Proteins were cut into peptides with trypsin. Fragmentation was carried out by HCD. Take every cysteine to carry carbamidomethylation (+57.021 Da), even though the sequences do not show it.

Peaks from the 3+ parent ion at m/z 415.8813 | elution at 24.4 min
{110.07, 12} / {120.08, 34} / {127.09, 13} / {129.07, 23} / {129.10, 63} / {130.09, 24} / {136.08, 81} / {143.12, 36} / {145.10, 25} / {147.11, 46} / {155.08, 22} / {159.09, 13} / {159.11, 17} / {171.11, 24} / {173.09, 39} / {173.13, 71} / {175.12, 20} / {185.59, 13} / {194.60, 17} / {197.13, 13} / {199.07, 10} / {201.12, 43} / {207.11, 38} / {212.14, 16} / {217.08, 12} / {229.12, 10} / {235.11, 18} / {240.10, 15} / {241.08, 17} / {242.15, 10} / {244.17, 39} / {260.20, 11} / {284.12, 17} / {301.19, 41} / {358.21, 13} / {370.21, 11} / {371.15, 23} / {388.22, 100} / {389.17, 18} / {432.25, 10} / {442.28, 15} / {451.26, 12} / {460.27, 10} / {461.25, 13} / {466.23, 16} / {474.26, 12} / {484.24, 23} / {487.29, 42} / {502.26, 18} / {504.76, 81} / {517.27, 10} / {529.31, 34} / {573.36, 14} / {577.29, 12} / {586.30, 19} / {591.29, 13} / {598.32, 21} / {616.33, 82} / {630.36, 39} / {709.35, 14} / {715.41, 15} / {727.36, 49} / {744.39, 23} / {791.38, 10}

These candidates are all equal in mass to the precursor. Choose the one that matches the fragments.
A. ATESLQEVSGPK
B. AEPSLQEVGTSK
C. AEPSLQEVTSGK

Option A: ATESLQEVSGPK. Matches among the b and y ions: 9 for A, 1 for B and 1 for C.

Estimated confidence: high
Fragment assignments:
- y1, 147.11
- y2, 244.17
- y3, 301.19
- y4, 388.22
- y5, 487.29
- y6, 616.33
- y7, 744.39
- b2, 173.09
- b4, 389.17
- y1-H2O, 129.10
- y1-NH3, 130.09
- y4-H2O, 370.21
- y6-H2O, 598.32
- y7-NH3, 727.36
- b2-H2O, 155.08
- b3-H2O, 284.12
- b5-H2O, 484.24
- a2, 145.10